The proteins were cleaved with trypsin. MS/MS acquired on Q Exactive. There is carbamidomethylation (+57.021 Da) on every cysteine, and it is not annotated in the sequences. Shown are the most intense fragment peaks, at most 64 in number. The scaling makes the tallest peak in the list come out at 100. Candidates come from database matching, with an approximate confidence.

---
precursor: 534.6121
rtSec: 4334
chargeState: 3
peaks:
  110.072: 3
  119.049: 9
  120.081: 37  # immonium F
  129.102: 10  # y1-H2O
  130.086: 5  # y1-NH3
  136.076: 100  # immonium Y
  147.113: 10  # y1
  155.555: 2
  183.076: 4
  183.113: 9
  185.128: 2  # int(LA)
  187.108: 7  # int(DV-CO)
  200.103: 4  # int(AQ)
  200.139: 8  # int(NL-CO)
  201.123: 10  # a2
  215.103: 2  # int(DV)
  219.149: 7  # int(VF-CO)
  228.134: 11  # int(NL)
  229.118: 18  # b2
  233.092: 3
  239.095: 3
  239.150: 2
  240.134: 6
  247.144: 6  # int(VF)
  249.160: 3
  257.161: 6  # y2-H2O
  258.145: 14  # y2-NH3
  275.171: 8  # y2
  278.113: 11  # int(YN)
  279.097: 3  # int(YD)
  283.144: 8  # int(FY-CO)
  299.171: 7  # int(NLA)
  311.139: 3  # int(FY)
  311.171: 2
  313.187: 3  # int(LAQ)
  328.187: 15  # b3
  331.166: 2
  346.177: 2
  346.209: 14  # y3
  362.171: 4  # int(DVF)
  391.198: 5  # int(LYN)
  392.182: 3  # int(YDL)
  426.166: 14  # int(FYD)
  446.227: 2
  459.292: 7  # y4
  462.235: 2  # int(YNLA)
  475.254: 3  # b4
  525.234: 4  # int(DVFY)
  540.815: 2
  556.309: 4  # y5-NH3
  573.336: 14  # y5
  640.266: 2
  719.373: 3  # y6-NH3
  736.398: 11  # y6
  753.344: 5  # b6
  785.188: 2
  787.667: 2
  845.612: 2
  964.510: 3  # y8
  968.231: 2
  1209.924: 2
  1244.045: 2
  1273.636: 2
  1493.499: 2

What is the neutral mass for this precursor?
1600.814 Da. Working: subtract the proton mass 1.00728 from the m/z, then multiply by 3.

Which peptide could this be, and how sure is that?
* LDVFYDLYNLAQK (0.99)

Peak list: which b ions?
b2, b3, b4 and b6.